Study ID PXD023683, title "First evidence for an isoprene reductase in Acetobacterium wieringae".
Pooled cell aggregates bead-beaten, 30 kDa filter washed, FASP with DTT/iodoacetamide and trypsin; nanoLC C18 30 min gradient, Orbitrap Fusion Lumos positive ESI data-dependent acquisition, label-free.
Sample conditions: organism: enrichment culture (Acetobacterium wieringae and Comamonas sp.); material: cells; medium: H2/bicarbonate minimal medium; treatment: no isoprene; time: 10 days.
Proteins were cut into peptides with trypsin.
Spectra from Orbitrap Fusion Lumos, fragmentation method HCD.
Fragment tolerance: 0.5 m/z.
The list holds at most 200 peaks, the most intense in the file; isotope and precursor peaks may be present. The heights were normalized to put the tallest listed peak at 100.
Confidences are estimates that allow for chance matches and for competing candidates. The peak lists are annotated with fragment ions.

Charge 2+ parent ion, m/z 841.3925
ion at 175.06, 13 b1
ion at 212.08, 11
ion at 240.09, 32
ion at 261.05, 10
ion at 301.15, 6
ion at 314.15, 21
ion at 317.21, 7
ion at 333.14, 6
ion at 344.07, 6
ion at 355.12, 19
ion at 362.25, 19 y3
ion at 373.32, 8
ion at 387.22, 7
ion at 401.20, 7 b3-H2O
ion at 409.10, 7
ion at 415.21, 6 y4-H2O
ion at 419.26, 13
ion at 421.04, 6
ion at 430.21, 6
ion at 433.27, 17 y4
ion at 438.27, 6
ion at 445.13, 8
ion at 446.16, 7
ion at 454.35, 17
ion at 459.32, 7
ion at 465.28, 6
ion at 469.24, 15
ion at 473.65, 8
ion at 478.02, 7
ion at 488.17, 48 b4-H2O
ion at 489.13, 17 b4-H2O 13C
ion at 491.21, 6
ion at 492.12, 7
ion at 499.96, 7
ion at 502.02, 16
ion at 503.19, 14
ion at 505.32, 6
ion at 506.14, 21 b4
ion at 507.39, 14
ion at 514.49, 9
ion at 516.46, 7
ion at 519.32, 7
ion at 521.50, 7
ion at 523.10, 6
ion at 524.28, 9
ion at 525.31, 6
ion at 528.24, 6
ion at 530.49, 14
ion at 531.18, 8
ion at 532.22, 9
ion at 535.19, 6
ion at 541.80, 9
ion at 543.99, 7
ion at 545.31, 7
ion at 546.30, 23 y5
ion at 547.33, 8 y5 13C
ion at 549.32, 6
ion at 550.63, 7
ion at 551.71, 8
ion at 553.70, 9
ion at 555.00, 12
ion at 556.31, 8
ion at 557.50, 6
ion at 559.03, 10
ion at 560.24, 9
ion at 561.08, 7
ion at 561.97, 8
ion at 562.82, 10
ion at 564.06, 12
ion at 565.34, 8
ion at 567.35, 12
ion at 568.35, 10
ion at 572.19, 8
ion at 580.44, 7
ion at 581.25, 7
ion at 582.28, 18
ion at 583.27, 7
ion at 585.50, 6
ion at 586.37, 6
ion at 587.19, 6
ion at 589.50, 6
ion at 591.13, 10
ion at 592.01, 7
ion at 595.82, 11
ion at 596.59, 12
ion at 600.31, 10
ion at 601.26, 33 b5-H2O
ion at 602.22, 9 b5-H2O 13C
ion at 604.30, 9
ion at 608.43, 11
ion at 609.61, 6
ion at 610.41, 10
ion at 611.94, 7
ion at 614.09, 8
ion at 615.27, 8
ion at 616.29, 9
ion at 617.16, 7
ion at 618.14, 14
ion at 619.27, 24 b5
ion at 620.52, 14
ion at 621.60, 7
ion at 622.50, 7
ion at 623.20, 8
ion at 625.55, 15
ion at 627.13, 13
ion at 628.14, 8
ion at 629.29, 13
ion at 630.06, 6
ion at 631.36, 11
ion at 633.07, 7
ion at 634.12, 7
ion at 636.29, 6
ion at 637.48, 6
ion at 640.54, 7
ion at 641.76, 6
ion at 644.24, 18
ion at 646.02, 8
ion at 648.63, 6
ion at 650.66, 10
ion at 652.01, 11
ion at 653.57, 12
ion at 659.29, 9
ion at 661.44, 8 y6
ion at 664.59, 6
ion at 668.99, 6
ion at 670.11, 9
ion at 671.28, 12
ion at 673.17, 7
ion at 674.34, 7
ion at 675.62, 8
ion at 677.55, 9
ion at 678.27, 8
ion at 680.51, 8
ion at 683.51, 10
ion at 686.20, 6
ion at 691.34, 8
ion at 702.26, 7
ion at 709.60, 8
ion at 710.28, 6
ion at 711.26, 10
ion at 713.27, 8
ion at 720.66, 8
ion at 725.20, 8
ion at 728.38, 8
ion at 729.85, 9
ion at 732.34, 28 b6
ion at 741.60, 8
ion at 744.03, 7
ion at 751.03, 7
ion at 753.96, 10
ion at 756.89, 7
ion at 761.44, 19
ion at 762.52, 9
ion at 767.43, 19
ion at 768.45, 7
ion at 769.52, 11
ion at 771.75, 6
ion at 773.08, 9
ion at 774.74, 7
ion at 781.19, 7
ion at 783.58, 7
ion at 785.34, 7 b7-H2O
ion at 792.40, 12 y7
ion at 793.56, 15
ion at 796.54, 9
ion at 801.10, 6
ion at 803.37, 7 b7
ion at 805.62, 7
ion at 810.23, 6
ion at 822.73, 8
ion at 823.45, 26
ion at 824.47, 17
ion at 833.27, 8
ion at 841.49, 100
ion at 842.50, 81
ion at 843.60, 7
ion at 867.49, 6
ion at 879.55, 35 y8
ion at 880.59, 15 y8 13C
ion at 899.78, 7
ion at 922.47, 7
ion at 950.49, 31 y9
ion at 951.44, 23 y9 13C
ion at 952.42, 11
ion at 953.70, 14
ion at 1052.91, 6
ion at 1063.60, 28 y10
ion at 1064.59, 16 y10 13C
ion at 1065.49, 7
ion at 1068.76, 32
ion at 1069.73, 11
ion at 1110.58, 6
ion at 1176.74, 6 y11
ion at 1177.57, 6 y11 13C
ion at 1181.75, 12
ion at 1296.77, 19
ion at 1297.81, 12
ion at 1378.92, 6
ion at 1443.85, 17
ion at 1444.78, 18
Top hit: [+43.0058]-MEDSLLASMDIATNK
Assignment confidence: strong
Modifications: carbamylation on the N-terminus; Precursor error: +0.3 ppm; Bonds covered: 10 of 14